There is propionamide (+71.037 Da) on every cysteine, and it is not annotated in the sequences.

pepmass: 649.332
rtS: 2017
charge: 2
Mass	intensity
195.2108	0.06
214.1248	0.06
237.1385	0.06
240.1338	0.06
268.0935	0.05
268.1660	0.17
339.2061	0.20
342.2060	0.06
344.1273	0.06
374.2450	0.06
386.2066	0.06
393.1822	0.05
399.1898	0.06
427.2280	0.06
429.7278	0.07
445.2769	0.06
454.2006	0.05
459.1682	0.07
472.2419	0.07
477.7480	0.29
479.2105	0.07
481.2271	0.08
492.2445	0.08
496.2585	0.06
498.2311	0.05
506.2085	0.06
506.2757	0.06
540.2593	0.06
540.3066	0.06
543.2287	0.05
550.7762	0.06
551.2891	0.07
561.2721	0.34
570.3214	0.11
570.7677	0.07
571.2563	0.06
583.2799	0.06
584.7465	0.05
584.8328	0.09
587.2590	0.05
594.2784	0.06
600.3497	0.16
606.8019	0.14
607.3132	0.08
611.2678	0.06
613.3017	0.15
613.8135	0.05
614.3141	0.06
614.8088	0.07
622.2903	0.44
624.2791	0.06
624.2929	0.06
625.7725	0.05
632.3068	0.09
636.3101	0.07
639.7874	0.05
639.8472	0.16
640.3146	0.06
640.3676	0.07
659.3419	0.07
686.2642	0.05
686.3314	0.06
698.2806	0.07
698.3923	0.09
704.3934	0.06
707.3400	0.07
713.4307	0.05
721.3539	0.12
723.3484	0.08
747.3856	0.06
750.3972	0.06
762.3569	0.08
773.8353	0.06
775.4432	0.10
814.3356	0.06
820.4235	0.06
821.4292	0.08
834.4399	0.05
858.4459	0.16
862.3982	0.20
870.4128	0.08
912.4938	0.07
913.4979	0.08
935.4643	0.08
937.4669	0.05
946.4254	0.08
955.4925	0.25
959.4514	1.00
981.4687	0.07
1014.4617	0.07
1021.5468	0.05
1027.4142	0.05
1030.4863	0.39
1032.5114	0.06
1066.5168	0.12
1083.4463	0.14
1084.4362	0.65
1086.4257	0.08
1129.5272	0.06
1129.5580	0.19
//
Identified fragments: 561.27 y5; 632.31 y6 +A; 862.40 y8 +TE; 959.45 y9 +P; 1030.49 y10 +A; 1129.56 y11 +V; 613.81 y12++ +P; 268.17 b3 +APV; 339.21 b4 +A; 834.44 b9; 640.31 prec-H2O++; 344.13 int. PDM; 399.19 int. APTE; 611.27 int. PTEAPD; 614.31 y12++ isotope
Shortlist:
- APVAPTEAPDMAK, 99%
Modified residues: none
Formula: C56H92N14O19S
Explained intensity: 28%
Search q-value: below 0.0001
Protein: Protein unc-13 homolog A (UNC13A, Q9UPW8)
Residues: 388-400
Species: Homo sapiens
Neutral mass: 1296.649 Da
Order not fixed by the main ion series: T6-E7, D10-K13

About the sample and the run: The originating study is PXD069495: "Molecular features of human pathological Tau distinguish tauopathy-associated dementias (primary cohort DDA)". The biological source of the sample is Homo sapiens. Experimental condition: material: cerebral cortex; clinical group: Alzheimer disease; extract: sarkosyl-insoluble fraction. The protease here was trypsin. The peptides were measured on timsTOF Pro.